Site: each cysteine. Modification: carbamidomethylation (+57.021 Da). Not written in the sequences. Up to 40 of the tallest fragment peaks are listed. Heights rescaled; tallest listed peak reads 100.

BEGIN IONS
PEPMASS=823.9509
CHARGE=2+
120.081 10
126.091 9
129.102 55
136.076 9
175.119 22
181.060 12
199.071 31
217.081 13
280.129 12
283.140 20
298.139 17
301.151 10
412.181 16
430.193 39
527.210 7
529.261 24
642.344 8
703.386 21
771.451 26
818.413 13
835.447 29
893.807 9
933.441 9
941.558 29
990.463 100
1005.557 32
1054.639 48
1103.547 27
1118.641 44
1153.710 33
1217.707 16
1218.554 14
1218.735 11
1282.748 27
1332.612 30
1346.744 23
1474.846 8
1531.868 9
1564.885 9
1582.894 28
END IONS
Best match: N[+0.9840]GKEVLK[+42.0106]TM[+15.9949]WLLR
Chance of being right: 0.90
Chemical formula: C74H123N19O21S
Calculated mass: 1645.8862 Da
Precursor error: +0.7 ppm
Matched intensity: 52%
Cleavages seen: 8 of 12
Organism: Gallus gallus
Measured neutral mass: 1645.887 Da
Peak annotations: [(175.119, "y1"), (835.447, "y6"), (1005.557, "y7"), (1118.641, "y8"), (1217.707, "y9"), (1346.744, "y10"), (1474.846, "y11"), (1531.868, "y12"), (301.151, "b3"), (430.193, "b4"), (529.261, "b5"), (642.344, "b6"), (771.451, "y6-64"), (941.558, "y7-64"), (1054.639, "y8-64"), (1153.710, "y9-64"), (1282.748, "y10-64"), (283.140, "b3-18"), (412.181, "b4-18"), (126.091, "immonium K(ac)-17")]

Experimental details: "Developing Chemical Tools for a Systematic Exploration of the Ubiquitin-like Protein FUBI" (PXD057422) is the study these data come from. Sample organism: Homo sapiens. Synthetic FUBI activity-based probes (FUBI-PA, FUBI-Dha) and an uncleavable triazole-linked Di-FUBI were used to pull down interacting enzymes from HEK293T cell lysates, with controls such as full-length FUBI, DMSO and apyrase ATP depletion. Sample details: strain: HEK293T; material: cell lysate pulldown; extract: neutravidin affinity pulldown. Digestion of the proteins employed trypsin. Tandem mass spectra were obtained on Orbitrap Exploris 480. The software merged each recognised isotope cluster into one peak at charge 1.